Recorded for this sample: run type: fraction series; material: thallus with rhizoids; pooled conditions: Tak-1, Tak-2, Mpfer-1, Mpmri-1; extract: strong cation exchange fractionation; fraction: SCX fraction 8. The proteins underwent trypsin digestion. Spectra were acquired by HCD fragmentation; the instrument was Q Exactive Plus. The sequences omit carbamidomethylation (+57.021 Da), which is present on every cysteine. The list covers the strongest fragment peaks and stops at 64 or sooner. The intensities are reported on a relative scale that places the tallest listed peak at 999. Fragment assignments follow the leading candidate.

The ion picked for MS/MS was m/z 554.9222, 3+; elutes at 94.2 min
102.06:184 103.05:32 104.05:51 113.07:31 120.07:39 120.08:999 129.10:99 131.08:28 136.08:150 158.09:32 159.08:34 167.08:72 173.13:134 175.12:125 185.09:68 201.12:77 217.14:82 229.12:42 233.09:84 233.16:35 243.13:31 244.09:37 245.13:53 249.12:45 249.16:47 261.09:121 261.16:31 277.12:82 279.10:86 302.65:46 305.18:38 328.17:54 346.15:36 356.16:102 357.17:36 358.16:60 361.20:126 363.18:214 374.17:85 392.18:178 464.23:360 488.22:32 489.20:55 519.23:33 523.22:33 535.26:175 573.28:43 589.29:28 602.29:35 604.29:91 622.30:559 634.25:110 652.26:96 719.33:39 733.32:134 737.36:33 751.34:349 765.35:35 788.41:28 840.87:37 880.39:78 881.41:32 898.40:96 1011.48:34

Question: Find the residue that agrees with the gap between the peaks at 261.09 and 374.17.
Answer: Between the peaks lies a gap of 113.08, matching leucine or isoleucine (L/I), for which the residue mass is 113.08.

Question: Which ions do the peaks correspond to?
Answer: [(102.06, "a1"), (104.05, "Imm-M"), (120.08, "Imm-F"), (131.08, "internal-SA-CO"), (136.08, "Imm-Y"), (158.09, "y1-NH3"), (159.08, "internal-SA"), (175.12, "y1"), (201.12, "internal-DL-CO"), (217.14, "internal-MI-CO"), (229.12, "internal-DL"), (233.09, "a2"), (233.16, "internal-LF-CO"), (245.13, "internal-MI"), (249.12, "internal-FE-CO"), (261.09, "b2"), (261.16, "internal-LF"), (277.12, "internal-FE"), (279.10, "internal-YD"), (302.65, "y6-H2O^2+"), (356.16, "b3-H2O"), (363.18, "y3"), (374.17, "b3"), (392.18, "internal-IYD"), (464.23, "y4"), (519.23, "b4-H2O"), (523.22, "internal-MIYD"), (535.26, "y5"), (604.29, "y6-H2O"), (622.30, "y6"), (634.25, "b5-H2O"), (652.26, "b5"), (733.32, "y7-H2O"), (751.34, "y7"), (765.35, "b6"), (880.39, "y8-H2O"), (898.40, "y8"), (1011.48, "y9")]

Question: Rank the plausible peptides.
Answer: EMIYDLFESATGMR [high]

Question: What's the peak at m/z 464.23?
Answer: m/z 464.23 is assigned as y4, that is, the last 4 residues (TGMR), charge 1+.

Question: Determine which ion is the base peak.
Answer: Ion Imm-F is the peak at m/z 120.08: the immonium ion of phenylalanine.

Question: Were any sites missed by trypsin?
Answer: Zero missed sites.